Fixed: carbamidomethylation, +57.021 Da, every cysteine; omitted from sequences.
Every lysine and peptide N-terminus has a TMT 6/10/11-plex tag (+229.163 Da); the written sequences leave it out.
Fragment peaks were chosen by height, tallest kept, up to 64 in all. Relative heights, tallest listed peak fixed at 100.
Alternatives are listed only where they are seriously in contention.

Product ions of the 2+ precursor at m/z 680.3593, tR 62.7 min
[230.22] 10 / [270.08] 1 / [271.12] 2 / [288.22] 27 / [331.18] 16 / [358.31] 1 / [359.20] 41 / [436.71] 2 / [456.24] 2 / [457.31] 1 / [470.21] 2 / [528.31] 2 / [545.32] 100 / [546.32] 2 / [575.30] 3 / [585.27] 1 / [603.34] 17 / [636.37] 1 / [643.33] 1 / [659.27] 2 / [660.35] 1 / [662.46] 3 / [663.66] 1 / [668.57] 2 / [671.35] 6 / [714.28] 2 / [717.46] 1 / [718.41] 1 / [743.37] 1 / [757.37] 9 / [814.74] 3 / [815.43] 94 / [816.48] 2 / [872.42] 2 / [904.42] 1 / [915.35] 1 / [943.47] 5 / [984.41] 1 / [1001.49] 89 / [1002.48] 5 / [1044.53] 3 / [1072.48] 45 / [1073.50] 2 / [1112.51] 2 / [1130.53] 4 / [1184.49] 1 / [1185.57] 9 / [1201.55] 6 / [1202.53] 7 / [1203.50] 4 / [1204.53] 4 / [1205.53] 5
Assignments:
* 288.22 = y2 +LR
* 545.32 = y5 +GAE
* 757.37 = y7 +PD
* 1001.49 = y9 +PF
* 359.20 = b1 +E
* 603.34 = b3 +PF
* 815.43 = b5 +PD
* 872.42 = b6 +G
* 943.47 = b7 +A
* 1072.48 = b8 +E
* 1185.57 = b9 +L
* 271.12 = y2-NH3
* 331.18 = a1
* 575.30 = a3
* 1044.53 = a8
* 671.35 = prec-H2O^2
* 546.32 = y5 M+1
* 816.48 = b5 M+1
* 1002.48 = y9 M+1
* 1073.50 = b8 M+1
Likeliest peptide: EPFPDGAELR (confidence 99%)
Formula: C58[13C]4H95N14[15N]O19
Calculated monoisotopic mass: 1358.7033 Da
Precursor mass error: +0.5 ppm
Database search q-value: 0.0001
Protein's organism: Homo sapiens

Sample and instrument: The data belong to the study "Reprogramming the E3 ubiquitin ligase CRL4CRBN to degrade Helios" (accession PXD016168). Organism of origin: Homo sapiens. The peptides come from proteins digested with trypsin. Recorded with CID fragmentation (instrument: Orbitrap Fusion Lumos). Fragments were measured at unit resolution, so match them within 0.5 m/z.